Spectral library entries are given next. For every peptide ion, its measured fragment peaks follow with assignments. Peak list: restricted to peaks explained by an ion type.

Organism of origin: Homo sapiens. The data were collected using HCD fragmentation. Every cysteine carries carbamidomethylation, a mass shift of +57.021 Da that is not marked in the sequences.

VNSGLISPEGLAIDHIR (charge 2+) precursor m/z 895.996
110.071	89	imm H
175.119	96	y1
201.123	57	internal IS
202.082	125	internal NS
214.119	144	b2
253.093	136	internal DH
258.145	166	internal SGL
259.104	173	internal NSG
301.151	77	b3
340.162	99	b4-H2O
341.145	81	b4-NH3
358.172	84	b4
371.230	55	internal SGLI
372.188	320	internal NSGL
425.262	528	y3
443.261	152	a5
454.229	89	b5-NH3
468.245	58	internal PEGLA
471.256	132	b5
540.289	89	y4
560.810	122	y10++
653.374	71	y5
724.411	156	y6
1023.560	56	y9
1102.596	52	y10-H2O
1103.591	57	y10-NH3
1120.611	999	y10
1189.632	51	y11-H2O
1190.622	67	y11-NH3
1207.643	976	y11
1320.728	363	y12
How sure: 99%